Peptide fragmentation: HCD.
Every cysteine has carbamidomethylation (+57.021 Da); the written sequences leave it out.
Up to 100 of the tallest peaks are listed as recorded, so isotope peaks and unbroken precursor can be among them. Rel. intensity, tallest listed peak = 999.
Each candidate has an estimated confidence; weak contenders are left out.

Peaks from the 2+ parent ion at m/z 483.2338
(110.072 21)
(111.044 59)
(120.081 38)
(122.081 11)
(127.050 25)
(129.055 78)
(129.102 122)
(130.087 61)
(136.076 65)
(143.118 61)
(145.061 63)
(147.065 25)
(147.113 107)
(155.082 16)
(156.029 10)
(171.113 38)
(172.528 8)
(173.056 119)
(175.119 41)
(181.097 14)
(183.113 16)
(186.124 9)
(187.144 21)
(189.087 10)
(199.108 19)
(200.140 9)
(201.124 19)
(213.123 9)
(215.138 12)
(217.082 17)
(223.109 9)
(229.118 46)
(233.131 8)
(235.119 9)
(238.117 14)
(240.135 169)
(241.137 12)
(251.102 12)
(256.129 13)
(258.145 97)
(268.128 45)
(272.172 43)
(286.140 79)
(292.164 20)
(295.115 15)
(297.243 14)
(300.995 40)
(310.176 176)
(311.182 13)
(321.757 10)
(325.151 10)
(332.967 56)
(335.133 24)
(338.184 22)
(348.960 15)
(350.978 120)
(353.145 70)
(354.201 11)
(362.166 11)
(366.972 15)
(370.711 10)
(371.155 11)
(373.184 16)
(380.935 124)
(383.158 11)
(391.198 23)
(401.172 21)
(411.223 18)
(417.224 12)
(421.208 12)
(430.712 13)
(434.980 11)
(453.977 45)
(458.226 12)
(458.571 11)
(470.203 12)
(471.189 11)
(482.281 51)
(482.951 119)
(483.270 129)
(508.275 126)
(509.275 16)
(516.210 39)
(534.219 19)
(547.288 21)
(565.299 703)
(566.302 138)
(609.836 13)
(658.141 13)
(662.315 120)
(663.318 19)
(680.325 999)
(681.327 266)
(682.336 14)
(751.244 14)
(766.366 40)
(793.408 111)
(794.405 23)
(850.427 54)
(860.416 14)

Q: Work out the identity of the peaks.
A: y1 +K 147.11 | y2 +Y 310.18 | y3 +T 411.22 | y4 +P 508.28 | y5 +G 565.30 | y6 +D 680.33 | y7 +L 793.41 | y8 +G 850.43 | b2 +DG 173.06 | b3 +L 286.14 | y1-18 129.10 | y1-17 130.09 | y2-18 292.16 | y5-18 547.29 | y6-18 662.32 | b3-18 268.13 | b4-18 383.16 | a2 145.06 | a3 258.15 | int GL-28 143.12 | int GP 155.08 | int GL 171.11 | int PT-18 181.10 | int PT 199.11 | int LD-28 201.12 | int LD 229.12 | int GPT-18 238.12 | int GPT 256.13 | int DGPT 371.16 | imm. Y 136.08 | y2 M+1 311.18 | y4 M+1 509.28 | y5 M+1 566.30 | y6-18 M+1 663.32 | y6 M+1 681.33 | y6 M+2 682.34 | y7 M+1 794.41

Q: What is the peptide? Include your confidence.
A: DGLDGPTYK (almost certain)